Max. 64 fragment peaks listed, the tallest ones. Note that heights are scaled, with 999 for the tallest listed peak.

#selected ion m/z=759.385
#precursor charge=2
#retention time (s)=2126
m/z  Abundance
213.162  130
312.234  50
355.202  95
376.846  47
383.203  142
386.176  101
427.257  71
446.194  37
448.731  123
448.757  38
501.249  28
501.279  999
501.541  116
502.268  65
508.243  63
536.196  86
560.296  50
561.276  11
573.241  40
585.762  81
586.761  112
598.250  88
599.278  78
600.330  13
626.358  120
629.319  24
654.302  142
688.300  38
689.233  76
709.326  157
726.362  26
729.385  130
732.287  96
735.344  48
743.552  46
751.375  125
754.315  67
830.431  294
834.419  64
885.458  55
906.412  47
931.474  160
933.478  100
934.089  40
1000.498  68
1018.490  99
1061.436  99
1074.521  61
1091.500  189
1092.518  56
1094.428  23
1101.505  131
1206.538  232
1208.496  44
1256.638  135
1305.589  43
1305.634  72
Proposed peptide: VLVDC[+57.0215]TTLDPGTAR (confidence 99%)
Modified residues: carbamidomethylation on C5; Share of listed intensity explained: 41%; Backbone bonds with an ion: 7 of 13; From protein: 3-hydroxyisobutyrate dehydrogenase (CHLRE_14g630859v5, A0A2K3CYQ5); Residues: 162-175; Protein's organism: Chlamydomonas reinhardtii; Order taken from the database: V1-L2, L8-D9, P10-R14
Ions assigned:
213.162: b2
312.234: b3
427.257: b4
501.279: y5
599.278: y6-NH3
729.385: y7
830.431: y8
931.474: y9
1091.500: y10
1206.538: y11
1305.589: y12

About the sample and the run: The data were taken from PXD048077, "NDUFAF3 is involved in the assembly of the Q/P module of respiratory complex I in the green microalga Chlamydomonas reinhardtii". The sample was taken from Chlamydomonas reinhardtii. Recorded for this sample: material: purified mitochondria; extract: immunoprecipitation eluate. Protease for the digest: trypsin. The mass spectrometer used for acquisition was Q Exactive.